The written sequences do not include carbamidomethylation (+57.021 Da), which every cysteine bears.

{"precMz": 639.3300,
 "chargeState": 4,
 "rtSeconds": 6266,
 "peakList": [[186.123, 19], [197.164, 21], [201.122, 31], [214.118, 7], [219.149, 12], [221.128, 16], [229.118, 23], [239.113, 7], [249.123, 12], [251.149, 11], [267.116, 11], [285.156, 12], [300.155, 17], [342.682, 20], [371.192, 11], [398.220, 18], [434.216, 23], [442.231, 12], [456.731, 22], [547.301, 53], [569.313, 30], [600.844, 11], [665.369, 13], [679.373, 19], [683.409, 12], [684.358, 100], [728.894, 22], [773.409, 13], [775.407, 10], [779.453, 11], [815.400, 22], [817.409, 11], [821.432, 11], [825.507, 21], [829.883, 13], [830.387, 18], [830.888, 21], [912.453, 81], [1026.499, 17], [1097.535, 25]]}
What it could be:
  KLDLAAAAAHTFFVANPMHLQMR with an M+1 precursor: probable, 85%
Elemental formula: C115H181N33O29S2; Calculated mass: 2552.3144 Da; Protein: Prolyl 3-hydroxylase 3 (P3H3, Q8IVL6); Position in protein: 169-191; Taxon: Homo sapiens; Observed mass: 2553.291 Da (M+1 peak); Order not fixed by the main ion series: K1-A7, A8-F13, Q21-R23
Marked peaks:
mz,ion
434.216,y3
547.301,y4
684.358,y5
342.682,y5²⁺
815.400,y6
912.453,y7
456.731,y7²⁺
1026.499,y8
1097.535,y9
683.409,b7
679.373,b13²⁺
728.894,b14²⁺
821.432,b16²⁺
201.122,internal LD-CO
214.118,internal AAA
221.128,internal TF-CO
229.118,internal LD
239.113,internal HT
249.123,internal TF
251.149,internal HL
285.156,internal VAN
300.155,internal DLA
371.192,internal DLAA

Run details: The sample is from Homo sapiens. Recorded for this sample: material: cultured cells; fraction: HILIC fraction 10. The enzyme used for digestion was trypsin. Precursor fragmentation: HCD.